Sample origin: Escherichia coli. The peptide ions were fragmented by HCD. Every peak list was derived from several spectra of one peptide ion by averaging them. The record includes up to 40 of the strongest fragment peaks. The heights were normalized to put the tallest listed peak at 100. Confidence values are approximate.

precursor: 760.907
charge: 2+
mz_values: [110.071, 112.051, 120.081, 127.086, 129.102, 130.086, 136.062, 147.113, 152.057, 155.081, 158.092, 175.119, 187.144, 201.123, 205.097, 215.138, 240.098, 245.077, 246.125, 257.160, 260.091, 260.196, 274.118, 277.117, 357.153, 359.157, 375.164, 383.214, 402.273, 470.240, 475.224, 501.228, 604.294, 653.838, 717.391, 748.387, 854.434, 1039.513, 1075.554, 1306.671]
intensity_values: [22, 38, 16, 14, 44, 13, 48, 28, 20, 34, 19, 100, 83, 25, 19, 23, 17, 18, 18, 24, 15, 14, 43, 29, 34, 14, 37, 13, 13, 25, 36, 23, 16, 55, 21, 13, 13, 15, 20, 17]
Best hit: TIPGINAHLAEQEK
Certainty: fairly confident
Alternatives: none
Modified residues: none
Chemical formula: C66H109N19O22
Calculated mass: 1519.7995 Da
Explained intensity: 30%
Bond coverage: 5 of 13
Residues whose order the peaks leave open: T1-I2, P3-I5, N6-A7, H8-L9, A10-E13
Ions assigned:
imm. H: 110.071
y1-H2O: 129.102
y1-NH3: 130.086
y1: 147.113
a2: 187.144
b2: 215.138
y5: 604.294
y12 2+: 653.838
y7: 854.434
y9: 1039.513
y12: 1306.671